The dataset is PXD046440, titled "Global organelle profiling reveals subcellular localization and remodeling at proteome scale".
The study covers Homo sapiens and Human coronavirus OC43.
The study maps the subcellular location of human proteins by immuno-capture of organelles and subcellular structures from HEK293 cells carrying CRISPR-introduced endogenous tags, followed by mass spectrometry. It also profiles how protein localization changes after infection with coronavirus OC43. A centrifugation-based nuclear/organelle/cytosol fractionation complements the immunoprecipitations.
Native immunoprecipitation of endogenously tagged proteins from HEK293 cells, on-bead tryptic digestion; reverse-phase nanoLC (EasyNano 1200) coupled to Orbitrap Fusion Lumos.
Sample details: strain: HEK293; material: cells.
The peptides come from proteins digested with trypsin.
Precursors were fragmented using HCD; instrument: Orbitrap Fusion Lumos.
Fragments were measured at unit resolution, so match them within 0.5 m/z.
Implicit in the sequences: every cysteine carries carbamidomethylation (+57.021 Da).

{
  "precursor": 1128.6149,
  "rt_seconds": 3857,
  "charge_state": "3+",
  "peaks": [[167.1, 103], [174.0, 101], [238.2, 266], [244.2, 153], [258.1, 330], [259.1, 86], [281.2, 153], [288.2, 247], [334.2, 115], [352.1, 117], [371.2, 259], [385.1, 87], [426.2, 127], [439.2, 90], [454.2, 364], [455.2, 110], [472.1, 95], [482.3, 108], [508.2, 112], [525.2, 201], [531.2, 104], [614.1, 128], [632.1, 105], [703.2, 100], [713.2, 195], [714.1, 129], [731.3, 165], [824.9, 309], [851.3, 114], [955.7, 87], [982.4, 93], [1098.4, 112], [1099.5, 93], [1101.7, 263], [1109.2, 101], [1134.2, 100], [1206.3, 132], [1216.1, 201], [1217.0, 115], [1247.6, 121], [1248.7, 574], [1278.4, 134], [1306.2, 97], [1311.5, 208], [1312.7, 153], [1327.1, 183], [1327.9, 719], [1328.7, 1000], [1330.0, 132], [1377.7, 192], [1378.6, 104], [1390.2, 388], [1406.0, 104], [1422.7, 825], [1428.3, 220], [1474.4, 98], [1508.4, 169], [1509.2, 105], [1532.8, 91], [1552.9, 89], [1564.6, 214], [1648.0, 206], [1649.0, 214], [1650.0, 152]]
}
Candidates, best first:
#1 PCICTVPEVSSVFIFPPKPKDVLTITLTPK: probable, 90%
Molecular formula: C157H255N35O43S2
Mass error: -1.6 ppm
Explained intensity: 20%
Precursor neutral mass: 3382.823 Da
What each peak is:
y2: 244.2
b2: 258.1
b3: 371.2
b4: 531.2
b5: 632.1
b6: 731.3
y15^2+: 824.9
b23^2+: 1306.2
b12-18: 1311.5
b12-18 M+1: 1312.7
y24^2+: 1327.1
y15: 1648.0
y15 M+1: 1649.0